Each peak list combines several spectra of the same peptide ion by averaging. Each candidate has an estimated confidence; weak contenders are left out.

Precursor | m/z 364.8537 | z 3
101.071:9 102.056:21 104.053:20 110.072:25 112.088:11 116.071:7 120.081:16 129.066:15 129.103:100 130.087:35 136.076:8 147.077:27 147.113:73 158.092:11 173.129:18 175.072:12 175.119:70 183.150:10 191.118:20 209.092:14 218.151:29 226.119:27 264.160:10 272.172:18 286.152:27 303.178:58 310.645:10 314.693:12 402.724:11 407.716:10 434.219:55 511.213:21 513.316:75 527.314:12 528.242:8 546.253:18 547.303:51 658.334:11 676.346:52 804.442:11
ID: SSNKELMQR
Confidence: very strong
Other candidates: n/a
Elemental formula: C43H77N15O16S
Order taken from the database: none
Peak labels:
| m/z | ion |
|---|---|
| 175.119 | y1 +R |
| 303.178 | y2 +Q |
| 434.219 | y3 +M |
| 547.303 | y4 +L |
| 676.346 | y5 +E |
| 804.442 | y6 +K |
| 402.724 | y6++ |
| 175.072 | b2 +SS |
| 546.253 | b5 +NKE |
| 158.092 | y1-NH3 |
| 286.152 | y2-NH3 |
| 658.334 | y5-H2O |
| 528.242 | b5-H2O |
| 147.077 | a2 |
| 101.071 | imm. Q |
| 102.056 | imm. E |
| 104.053 | imm. M |
| 112.088 | imm. R-NH3 |

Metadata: The sample originates from Escherichia coli. The fragments were produced by HCD.